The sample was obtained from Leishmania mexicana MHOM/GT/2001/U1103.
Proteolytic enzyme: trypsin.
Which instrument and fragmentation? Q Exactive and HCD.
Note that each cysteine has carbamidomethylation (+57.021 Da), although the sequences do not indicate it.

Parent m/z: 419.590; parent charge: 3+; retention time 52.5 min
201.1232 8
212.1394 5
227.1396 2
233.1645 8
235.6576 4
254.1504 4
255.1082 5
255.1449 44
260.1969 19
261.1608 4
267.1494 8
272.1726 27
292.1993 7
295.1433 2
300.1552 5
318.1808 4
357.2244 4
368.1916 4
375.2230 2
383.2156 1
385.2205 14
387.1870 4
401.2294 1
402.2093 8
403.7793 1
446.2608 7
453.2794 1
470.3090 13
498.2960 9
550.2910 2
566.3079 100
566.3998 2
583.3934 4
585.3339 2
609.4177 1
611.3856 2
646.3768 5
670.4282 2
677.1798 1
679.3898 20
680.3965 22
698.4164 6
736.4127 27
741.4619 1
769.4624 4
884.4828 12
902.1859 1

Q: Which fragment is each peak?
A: 260.1969 (y2), 375.2230 (y3), 446.2608 (y4), 646.3768 (y6), 385.2205 (b3), 611.3856 (b5), 698.4164 (b6), 368.1916 (b3-NH3), 201.1232 (a2), 357.2244 (a3), 583.3934 (a5), 670.4282 (a6), 300.1552 (LAD internal), 387.1870 (SLAD internal), 470.3090 (RLIS internal)

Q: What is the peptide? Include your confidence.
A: IDRLISLADIK
Confidence in the match: 0.99

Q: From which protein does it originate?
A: EF-hand domain-containing protein (LMXM_24_1560, E9AX01), residues 552 to 562.

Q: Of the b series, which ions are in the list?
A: b3, b5 and b6.

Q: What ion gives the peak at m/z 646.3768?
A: The ion y6 accounts for m/z 646.3768: the last 6 residues (SLADIK), charge 1+.

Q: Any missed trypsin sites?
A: Yes: after R3 (1 in all).